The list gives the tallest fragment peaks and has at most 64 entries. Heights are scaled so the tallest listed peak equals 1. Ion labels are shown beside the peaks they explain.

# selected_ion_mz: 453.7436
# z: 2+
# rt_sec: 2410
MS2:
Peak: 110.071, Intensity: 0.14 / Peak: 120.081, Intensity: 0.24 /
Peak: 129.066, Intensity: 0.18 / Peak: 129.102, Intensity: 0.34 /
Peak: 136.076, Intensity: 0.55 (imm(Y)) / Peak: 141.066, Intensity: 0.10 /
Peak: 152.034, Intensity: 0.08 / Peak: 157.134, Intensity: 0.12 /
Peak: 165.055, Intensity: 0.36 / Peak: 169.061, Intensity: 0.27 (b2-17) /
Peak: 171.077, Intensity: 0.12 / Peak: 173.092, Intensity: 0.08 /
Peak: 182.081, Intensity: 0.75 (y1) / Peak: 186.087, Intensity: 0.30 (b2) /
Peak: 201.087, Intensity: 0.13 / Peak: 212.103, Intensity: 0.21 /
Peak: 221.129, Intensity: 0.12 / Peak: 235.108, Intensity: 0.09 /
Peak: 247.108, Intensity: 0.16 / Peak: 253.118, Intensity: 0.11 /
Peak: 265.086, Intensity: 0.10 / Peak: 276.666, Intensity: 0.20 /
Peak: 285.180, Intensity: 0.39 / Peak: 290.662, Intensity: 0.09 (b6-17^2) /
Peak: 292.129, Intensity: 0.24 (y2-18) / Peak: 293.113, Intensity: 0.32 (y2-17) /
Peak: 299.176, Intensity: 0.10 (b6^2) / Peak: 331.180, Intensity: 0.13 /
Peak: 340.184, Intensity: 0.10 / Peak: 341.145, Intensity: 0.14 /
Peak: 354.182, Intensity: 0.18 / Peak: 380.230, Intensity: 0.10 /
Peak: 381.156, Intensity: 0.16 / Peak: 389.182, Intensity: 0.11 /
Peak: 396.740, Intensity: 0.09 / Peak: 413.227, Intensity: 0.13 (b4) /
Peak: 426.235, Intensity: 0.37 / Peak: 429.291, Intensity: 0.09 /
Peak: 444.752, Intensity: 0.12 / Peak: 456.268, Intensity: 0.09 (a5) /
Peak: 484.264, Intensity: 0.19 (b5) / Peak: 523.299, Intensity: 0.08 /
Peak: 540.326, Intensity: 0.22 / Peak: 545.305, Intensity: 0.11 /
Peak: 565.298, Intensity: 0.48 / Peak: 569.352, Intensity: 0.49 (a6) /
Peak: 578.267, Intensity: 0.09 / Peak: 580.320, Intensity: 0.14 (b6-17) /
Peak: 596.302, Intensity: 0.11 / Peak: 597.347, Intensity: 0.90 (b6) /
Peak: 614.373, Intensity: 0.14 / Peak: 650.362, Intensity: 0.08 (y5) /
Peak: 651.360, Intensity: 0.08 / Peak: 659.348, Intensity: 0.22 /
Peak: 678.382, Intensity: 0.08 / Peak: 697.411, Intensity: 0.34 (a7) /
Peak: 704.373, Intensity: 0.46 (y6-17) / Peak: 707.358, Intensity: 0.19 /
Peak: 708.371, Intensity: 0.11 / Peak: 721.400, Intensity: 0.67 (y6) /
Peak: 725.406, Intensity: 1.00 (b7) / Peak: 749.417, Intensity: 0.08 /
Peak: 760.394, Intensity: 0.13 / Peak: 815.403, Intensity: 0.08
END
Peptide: GQARALQY (prob. 99%)
Modified residues: none | Bond coverage: 6 of 7 | Organism: Homo sapiens | Neutral mass: 905.473 Da | Order taken from the database: G1-Q2

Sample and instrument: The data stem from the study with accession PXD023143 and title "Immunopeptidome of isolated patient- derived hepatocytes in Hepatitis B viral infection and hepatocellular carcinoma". Sample from Homo sapiens. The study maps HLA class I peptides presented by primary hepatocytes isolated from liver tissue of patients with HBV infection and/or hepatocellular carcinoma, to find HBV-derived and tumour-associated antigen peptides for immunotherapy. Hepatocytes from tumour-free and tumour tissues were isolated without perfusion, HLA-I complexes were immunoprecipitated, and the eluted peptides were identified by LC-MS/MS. Sample conditions: extract: HLA-I bound peptides (immunoprecipitation). There was no protease digestion in this experiment. Instrument: Orbitrap Fusion Lumos (fragmentation by HCD).